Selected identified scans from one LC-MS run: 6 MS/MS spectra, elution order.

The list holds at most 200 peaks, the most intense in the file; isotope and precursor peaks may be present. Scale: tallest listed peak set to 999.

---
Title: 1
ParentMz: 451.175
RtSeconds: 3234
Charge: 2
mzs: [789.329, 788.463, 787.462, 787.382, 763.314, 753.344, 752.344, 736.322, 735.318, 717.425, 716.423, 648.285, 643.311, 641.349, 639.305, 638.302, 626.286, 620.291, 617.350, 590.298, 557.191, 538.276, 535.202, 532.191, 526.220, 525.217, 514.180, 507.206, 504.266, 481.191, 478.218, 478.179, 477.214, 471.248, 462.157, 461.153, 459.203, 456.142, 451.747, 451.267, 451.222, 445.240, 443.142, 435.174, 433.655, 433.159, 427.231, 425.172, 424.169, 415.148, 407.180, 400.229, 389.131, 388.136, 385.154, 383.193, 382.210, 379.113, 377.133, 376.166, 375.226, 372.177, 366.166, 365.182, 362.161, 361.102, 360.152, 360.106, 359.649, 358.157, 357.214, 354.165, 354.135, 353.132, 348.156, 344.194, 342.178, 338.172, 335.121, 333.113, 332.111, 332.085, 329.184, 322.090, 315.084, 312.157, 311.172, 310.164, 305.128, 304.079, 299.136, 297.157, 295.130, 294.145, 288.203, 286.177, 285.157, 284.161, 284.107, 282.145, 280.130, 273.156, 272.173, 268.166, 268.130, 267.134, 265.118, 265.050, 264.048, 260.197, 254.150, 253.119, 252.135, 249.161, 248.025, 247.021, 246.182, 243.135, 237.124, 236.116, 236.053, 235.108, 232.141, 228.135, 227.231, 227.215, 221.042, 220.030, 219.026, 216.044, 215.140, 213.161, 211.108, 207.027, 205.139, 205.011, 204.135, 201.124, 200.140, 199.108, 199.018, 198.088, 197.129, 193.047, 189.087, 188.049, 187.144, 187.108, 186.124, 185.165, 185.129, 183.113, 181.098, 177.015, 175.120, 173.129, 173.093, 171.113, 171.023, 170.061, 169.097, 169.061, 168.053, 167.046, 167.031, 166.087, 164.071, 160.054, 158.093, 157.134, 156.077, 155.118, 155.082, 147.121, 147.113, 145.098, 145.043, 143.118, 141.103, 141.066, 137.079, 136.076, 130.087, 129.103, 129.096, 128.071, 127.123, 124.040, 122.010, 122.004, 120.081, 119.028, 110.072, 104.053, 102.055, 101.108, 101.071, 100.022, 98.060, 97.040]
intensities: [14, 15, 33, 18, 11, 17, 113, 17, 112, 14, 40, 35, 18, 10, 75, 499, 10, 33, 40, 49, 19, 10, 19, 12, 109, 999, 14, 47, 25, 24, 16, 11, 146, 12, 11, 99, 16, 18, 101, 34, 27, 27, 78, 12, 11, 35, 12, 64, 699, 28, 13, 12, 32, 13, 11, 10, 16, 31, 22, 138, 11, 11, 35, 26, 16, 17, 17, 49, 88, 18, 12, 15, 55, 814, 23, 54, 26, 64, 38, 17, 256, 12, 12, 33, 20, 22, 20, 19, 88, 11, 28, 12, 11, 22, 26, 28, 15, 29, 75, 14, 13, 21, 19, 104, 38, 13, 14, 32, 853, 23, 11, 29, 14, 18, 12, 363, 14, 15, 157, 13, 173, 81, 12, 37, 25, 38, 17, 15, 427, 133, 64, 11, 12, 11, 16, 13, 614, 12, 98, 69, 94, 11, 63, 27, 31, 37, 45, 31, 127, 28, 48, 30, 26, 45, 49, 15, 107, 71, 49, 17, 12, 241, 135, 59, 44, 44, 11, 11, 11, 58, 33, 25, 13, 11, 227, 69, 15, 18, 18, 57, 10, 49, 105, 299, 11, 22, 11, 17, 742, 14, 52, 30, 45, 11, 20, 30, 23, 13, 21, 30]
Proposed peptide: C[+45.9877]NITAC[+45.9877]GK (prob. 90%)
Assignments: imm(K) 101.108, a1 122.010, y1-H2O 129.103, y1-NH3 130.087, internal-TA-CO 145.098, y1 147.113, internal-TA-H2O 155.082, internal-TA 173.093, y2-H2O 186.124, y2-NH3 187.108, internal-IT-CO 187.144, internal-AC[+45.9877]-CO 193.047, internal-IT-H2O 197.129, internal-NI-CO 200.140, y2 204.135, y2 iso1 205.139, internal-C[+45.9877]G 207.027, internal-IT 215.140, internal-AC[+45.9877] 221.042, internal-NI 228.135, a2 236.053, b2-NH3 247.021, b2-NH3 iso1 248.025, b2 264.048, b2 iso1 265.050, internal-ITA-H2O 268.166, internal-ITA 286.177, internal-TAC[+45.9877]-H2O 304.079, internal-NIT-H2O 311.172, internal-TAC[+45.9877] 322.090, internal-NIT 329.184, y3-H2O 335.121, y3 353.132, y3 iso1 354.135, b3-NH3 360.106, b3 377.133, internal-TAC[+45.9877]G 379.113, y4 424.169, y4 iso1 425.172, internal-ITAC[+45.9877] 435.174, b4-NH3 461.153, b4-NH3 iso1 462.157, b4 478.179, y5-H2O 507.206, y5 525.217, y5 iso1 526.220, b5-NH3 532.191, y6-H2O 620.291, y6 638.302, y6 iso1 639.305, y7-NH3 735.318, y7-NH3 iso1 736.322, y7 752.344, y7 iso1 753.344

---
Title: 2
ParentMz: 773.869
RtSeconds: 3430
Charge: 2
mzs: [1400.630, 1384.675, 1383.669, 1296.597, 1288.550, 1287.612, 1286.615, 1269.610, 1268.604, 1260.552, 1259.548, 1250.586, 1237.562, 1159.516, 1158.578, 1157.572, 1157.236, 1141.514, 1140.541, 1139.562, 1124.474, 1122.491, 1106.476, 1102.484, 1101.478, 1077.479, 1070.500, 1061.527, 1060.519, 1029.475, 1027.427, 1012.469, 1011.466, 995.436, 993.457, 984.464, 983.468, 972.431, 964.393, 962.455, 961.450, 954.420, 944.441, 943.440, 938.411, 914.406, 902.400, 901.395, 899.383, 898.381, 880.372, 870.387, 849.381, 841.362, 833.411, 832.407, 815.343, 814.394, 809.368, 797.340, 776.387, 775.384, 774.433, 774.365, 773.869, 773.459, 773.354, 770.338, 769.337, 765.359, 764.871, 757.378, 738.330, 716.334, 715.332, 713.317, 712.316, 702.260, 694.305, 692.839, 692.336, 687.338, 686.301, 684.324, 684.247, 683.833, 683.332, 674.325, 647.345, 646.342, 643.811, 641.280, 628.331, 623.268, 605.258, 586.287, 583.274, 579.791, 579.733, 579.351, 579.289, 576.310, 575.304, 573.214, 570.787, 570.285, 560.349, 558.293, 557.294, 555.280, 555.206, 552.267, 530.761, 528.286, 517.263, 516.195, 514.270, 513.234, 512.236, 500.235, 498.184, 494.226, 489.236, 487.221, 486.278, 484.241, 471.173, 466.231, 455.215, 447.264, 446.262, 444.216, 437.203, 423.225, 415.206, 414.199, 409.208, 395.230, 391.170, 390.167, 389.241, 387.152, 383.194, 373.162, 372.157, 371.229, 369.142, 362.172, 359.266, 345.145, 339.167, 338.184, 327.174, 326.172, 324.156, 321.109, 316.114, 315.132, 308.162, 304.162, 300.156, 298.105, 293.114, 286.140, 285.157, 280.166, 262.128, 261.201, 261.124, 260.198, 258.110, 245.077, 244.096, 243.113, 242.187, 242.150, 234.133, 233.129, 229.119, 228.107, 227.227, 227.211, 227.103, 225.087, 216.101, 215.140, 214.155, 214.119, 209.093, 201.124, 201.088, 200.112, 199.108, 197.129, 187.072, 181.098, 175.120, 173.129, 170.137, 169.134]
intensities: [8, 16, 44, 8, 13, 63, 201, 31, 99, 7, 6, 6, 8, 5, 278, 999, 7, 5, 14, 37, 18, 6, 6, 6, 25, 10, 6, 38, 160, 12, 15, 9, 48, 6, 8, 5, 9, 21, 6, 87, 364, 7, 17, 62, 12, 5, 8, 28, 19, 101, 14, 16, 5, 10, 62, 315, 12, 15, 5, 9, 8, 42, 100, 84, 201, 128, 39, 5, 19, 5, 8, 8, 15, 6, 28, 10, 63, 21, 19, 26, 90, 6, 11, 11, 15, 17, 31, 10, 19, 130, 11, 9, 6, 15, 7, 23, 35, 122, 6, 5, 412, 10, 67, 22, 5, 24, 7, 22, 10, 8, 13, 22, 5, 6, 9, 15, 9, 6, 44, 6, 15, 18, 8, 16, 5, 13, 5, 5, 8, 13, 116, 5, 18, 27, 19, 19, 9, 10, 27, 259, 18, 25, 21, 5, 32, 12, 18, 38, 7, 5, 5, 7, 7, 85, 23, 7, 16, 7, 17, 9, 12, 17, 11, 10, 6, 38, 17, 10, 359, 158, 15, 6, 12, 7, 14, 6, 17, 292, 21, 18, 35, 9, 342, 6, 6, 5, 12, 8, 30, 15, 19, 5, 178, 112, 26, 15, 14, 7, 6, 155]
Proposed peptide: YPEPVEGEAEGELK (prob. 99%)
Mods: none | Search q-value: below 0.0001
Assignments: internal-PV-CO 169.134, internal-PV-CO iso1 170.137, internal-EG 187.072, internal-PV 197.129, internal-PE-CO 199.108, internal-PE-CO iso1 200.112, internal-EA 201.088, internal-VE-CO 201.124, internal-PE-H2O 209.093, internal-PE 227.103, internal-PE iso1 228.107, internal-VE 229.119, a2 233.129, a2 iso1 234.133, y2-H2O 242.187, b2-H2O 243.113, internal-GEA 258.110, y2 260.198, b2 261.124, y2 iso1 261.201, b2 iso1 262.128, internal-VEG 286.140, internal-EGE-H2O 298.105, internal-GEL 300.156, internal-EPV-H2O 308.162, internal-EGE 316.114, internal-PEP 324.156, internal-EPV 326.172, internal-EPV iso1 327.174, a3 362.172, y3-H2O 371.229, b3-H2O 372.157, b3-H2O iso1 373.162, internal-PVEG 383.194, internal-EGEA 387.152, y3 389.241, b3 390.167, b3 iso1 391.170, internal-PEPV 423.225, y4 446.262, y4 iso1 447.264, internal-EPVE 455.215, b4 487.221, internal-PVEGE 512.236, y10++ 530.761, internal-PEPVE 552.267, y5-H2O 557.294, a5 558.293, y11-H2O++ 570.285, y11-H2O++ iso1 570.787, y5 575.304, y5 iso1 576.310, y11++ 579.289, y11++ iso1 579.791, internal-PVEGEA 583.274, b5 586.287, y6-H2O 628.331, y12++ 643.811, y6 646.342, y6 iso1 647.345, y13-H2O++ 683.332, y13-H2O++ iso1 683.833, a6 687.338, y13++ 692.336, y13++ iso1 692.839, b6 715.332, b6 iso1 716.334, y7-H2O 757.378, prec-H2O++ 764.871, prec-NH3++ 765.359, prec++ 773.869, prec++ iso1 774.365, y8-H2O 814.394, y8 832.407, y8 iso1 833.411, b8 901.395, b8 iso1 902.400, y9-H2O 943.440, a9 944.441, b9-H2O 954.420, y9 961.450, y9 iso1 962.455, b9 972.431, y10 1060.519, y10 iso1 1061.527, b10 1101.478, b10 iso1 1102.484, y11-H2O 1139.562, y11-NH3 1140.541, y11 1157.572, y11 iso1 1158.578, y12-H2O 1268.604, y12-H2O iso1 1269.610, y12 1286.615, y12 iso1 1287.612, y13 1383.669, y13 iso1 1384.675, b13 1400.630

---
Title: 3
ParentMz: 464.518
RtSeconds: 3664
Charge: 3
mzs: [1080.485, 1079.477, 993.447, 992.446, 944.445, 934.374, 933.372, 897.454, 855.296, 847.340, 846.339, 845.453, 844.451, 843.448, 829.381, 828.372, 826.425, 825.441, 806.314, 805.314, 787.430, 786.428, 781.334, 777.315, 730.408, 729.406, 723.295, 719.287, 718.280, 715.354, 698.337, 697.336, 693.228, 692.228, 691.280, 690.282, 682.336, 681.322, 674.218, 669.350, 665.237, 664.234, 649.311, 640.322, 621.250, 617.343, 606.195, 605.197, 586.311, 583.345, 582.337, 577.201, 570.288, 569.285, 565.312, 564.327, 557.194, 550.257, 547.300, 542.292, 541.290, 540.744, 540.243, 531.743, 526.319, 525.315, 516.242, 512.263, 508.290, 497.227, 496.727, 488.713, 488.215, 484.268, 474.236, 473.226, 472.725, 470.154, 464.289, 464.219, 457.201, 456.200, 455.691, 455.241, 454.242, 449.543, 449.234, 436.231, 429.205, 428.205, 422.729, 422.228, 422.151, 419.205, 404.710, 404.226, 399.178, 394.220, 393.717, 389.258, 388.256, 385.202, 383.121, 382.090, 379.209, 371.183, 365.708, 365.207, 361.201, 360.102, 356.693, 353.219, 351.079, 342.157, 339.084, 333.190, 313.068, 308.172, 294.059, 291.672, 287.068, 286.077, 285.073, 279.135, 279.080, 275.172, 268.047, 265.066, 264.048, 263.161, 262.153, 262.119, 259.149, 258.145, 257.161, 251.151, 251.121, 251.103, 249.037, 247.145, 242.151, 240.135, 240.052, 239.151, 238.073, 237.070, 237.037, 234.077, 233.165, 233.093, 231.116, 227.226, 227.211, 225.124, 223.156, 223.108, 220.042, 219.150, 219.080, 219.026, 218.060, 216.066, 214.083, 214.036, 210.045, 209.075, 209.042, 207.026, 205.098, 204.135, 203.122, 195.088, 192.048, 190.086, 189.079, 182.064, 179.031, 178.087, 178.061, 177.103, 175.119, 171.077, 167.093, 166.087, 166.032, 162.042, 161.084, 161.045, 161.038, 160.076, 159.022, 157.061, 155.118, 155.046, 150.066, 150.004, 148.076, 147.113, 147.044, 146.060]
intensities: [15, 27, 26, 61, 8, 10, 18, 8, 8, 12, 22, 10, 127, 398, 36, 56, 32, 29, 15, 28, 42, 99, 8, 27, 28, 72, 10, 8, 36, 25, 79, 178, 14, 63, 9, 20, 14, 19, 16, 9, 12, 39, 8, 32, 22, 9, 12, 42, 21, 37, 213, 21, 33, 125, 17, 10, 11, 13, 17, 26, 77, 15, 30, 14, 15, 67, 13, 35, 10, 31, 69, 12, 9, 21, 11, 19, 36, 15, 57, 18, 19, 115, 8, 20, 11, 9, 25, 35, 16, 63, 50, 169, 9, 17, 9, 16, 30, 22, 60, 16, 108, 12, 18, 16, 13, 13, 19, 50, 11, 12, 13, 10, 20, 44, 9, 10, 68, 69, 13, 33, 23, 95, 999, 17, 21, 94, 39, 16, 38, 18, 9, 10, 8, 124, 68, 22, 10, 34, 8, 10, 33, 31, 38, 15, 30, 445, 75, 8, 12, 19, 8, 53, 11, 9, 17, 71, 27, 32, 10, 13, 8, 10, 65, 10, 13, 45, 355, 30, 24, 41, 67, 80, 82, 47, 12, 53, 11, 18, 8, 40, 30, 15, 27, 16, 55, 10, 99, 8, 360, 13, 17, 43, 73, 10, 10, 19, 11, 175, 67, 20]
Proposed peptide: C[+45.9877]YSC[+45.9877]GGFGHIQK (prob. 90%)
Assignments: y1 147.113, internal-GH-CO 167.093, internal-GF-CO 177.103, internal-C[+45.9877]G-CO 179.031, internal-GH 195.088, internal-GF 205.098, internal-C[+45.9877]G 207.026, internal-SC[+45.9877]-CO 209.042, internal-SC[+45.9877]-CO iso1 210.045, internal-SC[+45.9877]-H2O 219.026, internal-YS-CO 223.108, internal-HI-CO 223.156, internal-YS-H2O 233.093, internal-SC[+45.9877] 237.037, internal-IQ 242.151, internal-YS 251.103, internal-HI 251.151, y2-H2O 257.161, y2-NH3 258.145, y2-NH3 iso1 259.149, internal-GGF 262.119, y4++ 263.161, internal-C[+45.9877]GG 264.048, y2 275.172, a2 285.073, a2 iso1 286.077, y5++ 291.672, internal-SC[+45.9877]G 294.059, internal-GHI 308.172, b2 313.068, internal-FGH 342.157, internal-SC[+45.9877]GG 351.079, y6-NH3++ 356.693, y6++ 365.207, y6++ iso1 365.708, internal-HIQ 379.209, b3-H2O 382.090, y7-NH3++ 385.202, y3 388.256, y3 iso1 389.258, y7++ 393.717, y7++ iso1 394.220, internal-GFGH 399.178, y8++ 422.228, y8++ iso1 422.729, internal-GHIQ 436.231, internal-FGHI 455.241, y9-NH3++ 488.215, y9++ 496.727, y9++ iso1 497.227, y4-NH3 508.290, y4 525.315, y4 iso1 526.319, y10++ 540.243, y10++ iso1 540.744, y5-NH3 565.312, y5 582.337, y5 iso1 583.345, y6 729.406, y6 iso1 730.408, y7 786.428, y7 iso1 787.430, y8-NH3 826.425, y8 843.448, y8 iso1 844.451, y8 iso2 845.453, y9 992.446, y9 iso1 993.447, y10 1079.477, y10 iso1 1080.485

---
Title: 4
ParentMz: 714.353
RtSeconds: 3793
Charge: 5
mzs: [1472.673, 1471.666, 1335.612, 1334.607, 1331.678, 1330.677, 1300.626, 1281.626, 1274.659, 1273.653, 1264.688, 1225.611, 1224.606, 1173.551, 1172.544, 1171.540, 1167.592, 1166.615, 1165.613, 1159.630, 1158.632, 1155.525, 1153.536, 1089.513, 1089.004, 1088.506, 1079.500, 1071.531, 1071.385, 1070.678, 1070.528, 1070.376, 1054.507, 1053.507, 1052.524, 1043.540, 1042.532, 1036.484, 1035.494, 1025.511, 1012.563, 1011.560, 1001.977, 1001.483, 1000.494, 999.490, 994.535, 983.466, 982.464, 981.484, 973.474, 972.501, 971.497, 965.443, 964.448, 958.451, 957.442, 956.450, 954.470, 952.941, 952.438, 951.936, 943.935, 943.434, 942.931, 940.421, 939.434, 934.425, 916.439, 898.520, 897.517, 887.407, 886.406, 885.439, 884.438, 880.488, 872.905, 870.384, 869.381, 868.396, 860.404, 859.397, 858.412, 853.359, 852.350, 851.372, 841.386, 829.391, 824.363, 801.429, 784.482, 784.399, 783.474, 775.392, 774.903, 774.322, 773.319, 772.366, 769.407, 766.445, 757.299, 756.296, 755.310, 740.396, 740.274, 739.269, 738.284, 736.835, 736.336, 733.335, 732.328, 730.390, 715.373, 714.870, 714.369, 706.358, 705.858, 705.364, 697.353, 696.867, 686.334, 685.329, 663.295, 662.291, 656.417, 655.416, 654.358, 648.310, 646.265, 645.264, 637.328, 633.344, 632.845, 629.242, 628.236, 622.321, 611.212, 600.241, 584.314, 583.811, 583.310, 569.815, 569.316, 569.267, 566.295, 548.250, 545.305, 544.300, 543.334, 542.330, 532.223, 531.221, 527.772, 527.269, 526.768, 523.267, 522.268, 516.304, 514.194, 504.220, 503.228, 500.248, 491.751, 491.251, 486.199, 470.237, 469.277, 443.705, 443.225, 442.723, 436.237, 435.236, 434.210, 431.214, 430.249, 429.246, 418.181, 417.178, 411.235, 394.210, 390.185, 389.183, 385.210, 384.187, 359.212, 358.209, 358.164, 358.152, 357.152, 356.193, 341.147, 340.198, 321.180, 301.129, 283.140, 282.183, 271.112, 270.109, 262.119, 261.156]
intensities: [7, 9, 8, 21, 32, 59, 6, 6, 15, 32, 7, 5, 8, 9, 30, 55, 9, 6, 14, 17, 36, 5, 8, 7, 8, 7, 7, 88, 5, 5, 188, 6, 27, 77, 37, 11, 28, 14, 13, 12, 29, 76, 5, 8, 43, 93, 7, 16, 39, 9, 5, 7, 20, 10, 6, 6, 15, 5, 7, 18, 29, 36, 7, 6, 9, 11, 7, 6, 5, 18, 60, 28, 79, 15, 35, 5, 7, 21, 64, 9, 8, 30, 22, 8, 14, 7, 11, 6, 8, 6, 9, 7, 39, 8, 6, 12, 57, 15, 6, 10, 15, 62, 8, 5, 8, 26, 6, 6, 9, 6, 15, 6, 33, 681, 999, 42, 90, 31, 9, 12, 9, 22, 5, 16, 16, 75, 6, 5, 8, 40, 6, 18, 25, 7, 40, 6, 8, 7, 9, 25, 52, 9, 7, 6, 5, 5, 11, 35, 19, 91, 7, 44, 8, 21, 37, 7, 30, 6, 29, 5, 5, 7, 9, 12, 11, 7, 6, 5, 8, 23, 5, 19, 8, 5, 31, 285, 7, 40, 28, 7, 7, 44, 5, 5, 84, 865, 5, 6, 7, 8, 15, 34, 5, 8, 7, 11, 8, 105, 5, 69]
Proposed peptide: VHHGLPQDPAIVQSSVGTSSVHYPSQSSYSPYR (prob. 99%)
Mods: none | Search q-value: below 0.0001
Assignments: b6++ 321.180, b7++ 385.210, b4 431.214, b8-NH3++ 434.210, y3 435.236, y3 iso1 436.237, b8++ 442.723, b8++ iso1 443.225, b9++ 491.251, b9++ iso1 491.751, a5 516.304, y4 522.268, y4 iso1 523.267, b10++ 526.768, b10++ iso1 527.269, b10++ iso2 527.772, b5 544.300, b5 iso1 545.305, b11++ 583.310, b11++ iso1 583.811, b11++ iso2 584.314, b12++ 632.845, b12++ iso1 633.344, y5 685.329, y5 iso1 686.334, b13++ 696.867, y12++ 736.336, y12++ iso1 736.835, b14++ 740.396, b7 769.407, y6 772.366, b15-H2O++ 774.903, b15-NH3++ 775.392, y14++ 829.391, y7-H2O 841.386, y7 859.397, y7 iso1 860.404, y15++ 872.905, b8 884.438, b8 iso1 885.439, y17-H2O++ 942.931, y17-H2O++ iso1 943.434, y17-H2O++ iso2 943.935, y17++ 951.936, y17++ iso1 952.438, y17++ iso2 952.941, b9 981.484, b10-NH3 1035.494, b10 1052.524, y20-H2O++ 1079.500, y20++ 1088.506, y20++ iso1 1089.004, y20++ iso2 1089.513, y10-H2O 1153.536, b11 1165.613, b11 iso1 1166.615, y10 1171.540, y10 iso1 1172.544, y10 iso2 1173.551, b12 1264.688, y11 1334.607, y11 iso1 1335.612, y12 1471.666, y12 iso1 1472.673

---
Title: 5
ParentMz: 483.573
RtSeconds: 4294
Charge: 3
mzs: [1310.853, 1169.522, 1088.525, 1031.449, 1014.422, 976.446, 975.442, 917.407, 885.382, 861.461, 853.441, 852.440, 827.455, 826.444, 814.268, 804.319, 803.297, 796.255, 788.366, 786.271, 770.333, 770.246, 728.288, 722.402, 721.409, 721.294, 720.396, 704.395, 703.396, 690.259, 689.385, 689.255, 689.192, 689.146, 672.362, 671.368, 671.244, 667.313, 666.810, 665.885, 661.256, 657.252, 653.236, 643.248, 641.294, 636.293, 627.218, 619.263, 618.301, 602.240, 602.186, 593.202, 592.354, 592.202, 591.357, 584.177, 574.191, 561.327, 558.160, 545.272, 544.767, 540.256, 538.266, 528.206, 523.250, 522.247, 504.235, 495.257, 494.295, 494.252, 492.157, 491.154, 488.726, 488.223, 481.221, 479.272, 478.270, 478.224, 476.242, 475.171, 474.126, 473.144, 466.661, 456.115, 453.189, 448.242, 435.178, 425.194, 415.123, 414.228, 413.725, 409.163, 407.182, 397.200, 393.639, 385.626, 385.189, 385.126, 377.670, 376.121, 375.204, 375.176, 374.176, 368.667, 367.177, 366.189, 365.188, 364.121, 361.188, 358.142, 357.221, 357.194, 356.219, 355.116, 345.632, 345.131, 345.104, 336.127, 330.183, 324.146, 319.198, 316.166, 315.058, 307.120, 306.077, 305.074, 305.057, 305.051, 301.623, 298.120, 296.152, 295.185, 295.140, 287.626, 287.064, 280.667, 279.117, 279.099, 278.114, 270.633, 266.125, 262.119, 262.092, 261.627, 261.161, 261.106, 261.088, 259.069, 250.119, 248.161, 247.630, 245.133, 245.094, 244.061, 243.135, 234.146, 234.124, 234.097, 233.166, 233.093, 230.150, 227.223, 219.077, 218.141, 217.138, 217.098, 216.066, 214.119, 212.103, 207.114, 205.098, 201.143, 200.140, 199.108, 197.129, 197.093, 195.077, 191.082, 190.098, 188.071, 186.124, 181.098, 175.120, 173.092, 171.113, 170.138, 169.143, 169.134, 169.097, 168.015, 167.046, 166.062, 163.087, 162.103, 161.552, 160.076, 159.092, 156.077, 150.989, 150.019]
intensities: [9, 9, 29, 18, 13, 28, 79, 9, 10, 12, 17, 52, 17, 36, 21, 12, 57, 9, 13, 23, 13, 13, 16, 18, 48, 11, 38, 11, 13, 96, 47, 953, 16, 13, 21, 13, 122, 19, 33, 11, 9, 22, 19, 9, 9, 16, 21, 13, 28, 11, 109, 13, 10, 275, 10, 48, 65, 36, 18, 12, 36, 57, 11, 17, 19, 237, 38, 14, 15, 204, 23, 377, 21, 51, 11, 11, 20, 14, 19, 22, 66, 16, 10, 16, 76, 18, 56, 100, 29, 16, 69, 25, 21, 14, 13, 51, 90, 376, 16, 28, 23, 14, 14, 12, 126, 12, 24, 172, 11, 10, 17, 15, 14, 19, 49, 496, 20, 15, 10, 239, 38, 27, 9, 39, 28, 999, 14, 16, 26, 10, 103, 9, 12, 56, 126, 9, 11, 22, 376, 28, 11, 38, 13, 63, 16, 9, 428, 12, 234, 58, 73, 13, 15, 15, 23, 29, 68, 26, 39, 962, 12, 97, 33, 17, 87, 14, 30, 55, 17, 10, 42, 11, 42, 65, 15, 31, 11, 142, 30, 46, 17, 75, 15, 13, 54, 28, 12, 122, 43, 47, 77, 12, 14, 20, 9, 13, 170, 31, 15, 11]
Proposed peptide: VNFLC[+45.9877]HQLEATK (prob. 90%)
Assignments: a2 186.124, b2-NH3 197.093, b2 214.119, y2-H2O 230.150, y2 248.161, y3 319.198, b3 361.188, y7++ 413.725, y7++ iso1 414.228, y4 448.242, y8++ 488.223, y8++ iso1 488.726, y9++ 544.767, y9++ iso1 545.272, y5 561.327, y10++ 618.301, y11-NH3++ 666.810, y11-NH3++ iso1 667.313, y6-H2O 671.368, y6-NH3 672.362, y6 689.385, y7 826.444, y8 975.442, y8 iso1 976.446, y9 1088.525
Apparently also in the isolation window: LMEILMSK (2+), giving y2 234.146, b2 245.133, y3 365.188, b3 374.176, y4 478.270, y5 591.357, y6 720.396

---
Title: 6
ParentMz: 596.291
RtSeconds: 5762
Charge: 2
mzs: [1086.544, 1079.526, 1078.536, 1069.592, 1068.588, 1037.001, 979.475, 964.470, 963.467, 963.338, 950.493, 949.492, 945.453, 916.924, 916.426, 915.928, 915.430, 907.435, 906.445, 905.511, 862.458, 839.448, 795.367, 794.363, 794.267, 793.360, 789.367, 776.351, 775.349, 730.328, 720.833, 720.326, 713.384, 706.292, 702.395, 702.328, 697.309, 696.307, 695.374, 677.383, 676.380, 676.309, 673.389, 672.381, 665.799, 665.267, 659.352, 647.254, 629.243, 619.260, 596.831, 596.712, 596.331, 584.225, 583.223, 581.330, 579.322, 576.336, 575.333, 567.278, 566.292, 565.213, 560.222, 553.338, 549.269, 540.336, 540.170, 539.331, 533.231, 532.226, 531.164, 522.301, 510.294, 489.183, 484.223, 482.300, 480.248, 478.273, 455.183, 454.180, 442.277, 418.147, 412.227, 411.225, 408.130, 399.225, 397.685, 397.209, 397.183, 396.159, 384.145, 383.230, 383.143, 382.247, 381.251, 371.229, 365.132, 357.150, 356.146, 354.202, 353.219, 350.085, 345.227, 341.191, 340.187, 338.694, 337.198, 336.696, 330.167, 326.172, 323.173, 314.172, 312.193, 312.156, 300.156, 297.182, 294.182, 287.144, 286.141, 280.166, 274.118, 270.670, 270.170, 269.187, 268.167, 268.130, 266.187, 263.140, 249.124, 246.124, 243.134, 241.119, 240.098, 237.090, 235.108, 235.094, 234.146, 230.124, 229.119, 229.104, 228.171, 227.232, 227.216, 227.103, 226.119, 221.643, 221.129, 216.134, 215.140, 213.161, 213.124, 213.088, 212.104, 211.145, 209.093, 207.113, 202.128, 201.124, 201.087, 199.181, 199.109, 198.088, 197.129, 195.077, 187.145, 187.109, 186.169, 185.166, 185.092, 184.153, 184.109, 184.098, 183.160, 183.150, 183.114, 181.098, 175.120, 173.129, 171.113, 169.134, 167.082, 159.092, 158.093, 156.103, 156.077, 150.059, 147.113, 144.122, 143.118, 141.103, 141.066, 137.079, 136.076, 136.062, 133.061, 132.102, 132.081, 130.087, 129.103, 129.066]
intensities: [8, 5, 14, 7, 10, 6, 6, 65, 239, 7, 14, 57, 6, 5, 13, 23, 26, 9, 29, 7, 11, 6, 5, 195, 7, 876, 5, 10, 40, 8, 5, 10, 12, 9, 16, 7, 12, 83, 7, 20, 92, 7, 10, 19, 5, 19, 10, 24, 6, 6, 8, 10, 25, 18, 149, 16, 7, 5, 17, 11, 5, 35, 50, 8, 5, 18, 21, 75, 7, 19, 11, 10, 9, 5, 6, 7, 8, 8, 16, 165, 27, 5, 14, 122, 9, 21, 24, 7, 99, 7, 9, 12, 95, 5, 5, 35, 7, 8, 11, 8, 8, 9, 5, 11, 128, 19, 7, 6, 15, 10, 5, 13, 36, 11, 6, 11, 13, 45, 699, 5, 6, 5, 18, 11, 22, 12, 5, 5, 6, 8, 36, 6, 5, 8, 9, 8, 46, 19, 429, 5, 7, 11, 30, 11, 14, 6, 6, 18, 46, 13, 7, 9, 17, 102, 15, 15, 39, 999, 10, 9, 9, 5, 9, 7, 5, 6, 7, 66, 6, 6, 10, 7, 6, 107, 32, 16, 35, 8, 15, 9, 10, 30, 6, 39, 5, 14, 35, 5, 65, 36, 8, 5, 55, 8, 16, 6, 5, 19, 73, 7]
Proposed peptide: DIGLPLEAC[+45.9877]SK (prob. 90%)
Assignments: y1-H2O 129.103, y1-NH3 130.087, internal-IG-CO 143.118, internal-IG-CO iso1 144.122, y1 147.113, internal-IG 171.113, internal-LP-CO 183.150, internal-EA 201.087, a2 201.124, a2 iso1 202.128, internal-LP 211.145, internal-LE-CO 215.140, y2-H2O 216.134, b2 229.119, b2 iso1 230.124, y2 234.146, internal-LE 243.134, b3-H2O 268.130, internal-GLP 268.167, b3 286.141, b3 iso1 287.144, internal-LEA 314.172, internal-PLE 340.187, internal-PLE iso1 341.191, internal-EAC[+45.9877] 350.085, y3-H2O 365.132, a4 371.229, internal-IGLP 381.251, y3 383.143, y3 iso1 384.145, y7++ 397.183, y7++ iso1 397.685, b4 399.225, internal-PLEA 411.225, internal-PLEA iso1 412.227, y4 454.180, y4 iso1 455.183, internal-PLEAC[+45.9877] 560.222, y5-H2O 565.213, y5 583.223, y5 iso1 584.225, internal-PLEAC[+45.9877]S 647.254, y6 696.307, y6 iso1 697.309, y7-H2O 775.349, y7-H2O iso1 776.351, y7 793.360, y7 iso1 794.363, y7 iso2 795.367, y8 906.445, y9-H2O 945.453, y9 963.467, y9 iso1 964.470

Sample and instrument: Species sampled: Danio rerio. Peptides were produced with trypsin as the protease. Note that fragmentation was by HCD.